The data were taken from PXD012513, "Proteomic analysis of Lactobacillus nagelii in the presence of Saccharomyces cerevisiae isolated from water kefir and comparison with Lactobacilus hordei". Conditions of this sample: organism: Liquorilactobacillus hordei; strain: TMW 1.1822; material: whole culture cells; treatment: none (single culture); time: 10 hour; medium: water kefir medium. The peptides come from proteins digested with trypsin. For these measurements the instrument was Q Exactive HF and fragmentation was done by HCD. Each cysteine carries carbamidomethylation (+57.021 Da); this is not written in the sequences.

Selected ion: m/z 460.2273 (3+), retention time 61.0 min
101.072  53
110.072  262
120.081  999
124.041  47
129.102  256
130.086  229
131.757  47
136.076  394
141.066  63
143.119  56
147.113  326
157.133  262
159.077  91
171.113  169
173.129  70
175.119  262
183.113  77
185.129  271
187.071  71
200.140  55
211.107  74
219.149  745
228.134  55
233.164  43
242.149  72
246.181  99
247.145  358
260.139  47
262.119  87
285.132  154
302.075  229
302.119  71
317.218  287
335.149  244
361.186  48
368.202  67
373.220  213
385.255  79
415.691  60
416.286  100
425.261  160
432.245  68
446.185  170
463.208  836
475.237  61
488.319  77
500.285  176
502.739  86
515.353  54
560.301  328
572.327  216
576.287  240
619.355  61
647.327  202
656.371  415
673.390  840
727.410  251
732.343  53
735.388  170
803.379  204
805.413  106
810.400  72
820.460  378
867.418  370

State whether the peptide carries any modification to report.
No reportable modification.

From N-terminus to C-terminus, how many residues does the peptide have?
Number of residues: 11.

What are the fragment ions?
101.072 Imm-Q, 110.072 Imm-H, 120.081 Imm-F, 136.076 Imm-Y, 175.119 y1, 200.140 a2, 211.107 b2-NH3, 228.134 b2, 335.149 y2, 446.185 y3-NH3, 463.208 y3, 502.739 y8++, 576.287 y4, 647.327 y5, 732.343 b6, 803.379 b7, 810.400 y6, 867.418 y7

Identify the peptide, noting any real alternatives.
1) LNFHGYAIQCR: very strong
Likely interfering peptide: VFIQDGLK, 2+, precursor 460.27. Ions: 147.113 y1, 247.145 b2, 317.218 y3, 432.245 y4, 560.301 y5, 673.390 y6, 820.460 y7